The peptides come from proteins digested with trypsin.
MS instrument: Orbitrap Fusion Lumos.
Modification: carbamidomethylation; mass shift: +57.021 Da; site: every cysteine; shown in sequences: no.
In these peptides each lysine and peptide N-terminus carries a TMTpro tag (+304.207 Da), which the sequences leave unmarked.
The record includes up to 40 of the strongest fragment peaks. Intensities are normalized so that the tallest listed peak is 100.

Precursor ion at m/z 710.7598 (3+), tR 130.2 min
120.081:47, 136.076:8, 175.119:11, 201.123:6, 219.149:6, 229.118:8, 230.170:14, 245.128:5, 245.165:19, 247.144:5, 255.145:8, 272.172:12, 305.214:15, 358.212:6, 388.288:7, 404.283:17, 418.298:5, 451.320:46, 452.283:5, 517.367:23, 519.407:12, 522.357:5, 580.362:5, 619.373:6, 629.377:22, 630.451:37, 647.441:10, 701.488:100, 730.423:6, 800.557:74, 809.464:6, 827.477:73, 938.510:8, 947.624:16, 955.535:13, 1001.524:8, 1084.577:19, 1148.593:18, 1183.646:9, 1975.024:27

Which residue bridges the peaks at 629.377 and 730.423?
The residue mass of threonine (T) is 101.048, which matches the gap of 101.046.

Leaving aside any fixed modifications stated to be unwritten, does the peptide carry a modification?
No modification to report.

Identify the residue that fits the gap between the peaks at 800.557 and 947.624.
The spacing comes out at 147.067. That corresponds to phenylalanine (F), residue mass 147.068.

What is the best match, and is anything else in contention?
VLLAVFVEQPTPFLPR (0.99)

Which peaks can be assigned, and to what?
[(175.119, "y1"), (272.172, "y2"), (629.377, "y5"), (730.423, "y6"), (827.477, "y7"), (955.535, "y8"), (1084.577, "y9"), (1183.646, "y10"), (404.283, "b1"), (517.367, "b2"), (630.451, "b3"), (701.488, "b4"), (800.557, "b5"), (947.624, "b6"), (255.145, "y2-NH3"), (809.464, "y7-H2O"), (938.510, "y8-NH3"), (201.123, "int(VE-CO)"), (219.149, "int(VF-CO)"), (229.118, "int(VE)"), (245.128, "int(PF)"), (247.144, "int(VF)"), (358.212, "int(PFL)"), (120.081, "Imm-F"), (305.214, "whole tag")]

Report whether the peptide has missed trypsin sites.
Zero.

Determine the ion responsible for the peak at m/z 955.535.
The ion observed at m/z 955.535 is y8. It represents the last 8 residues (QPTPFLPR), charge 1+.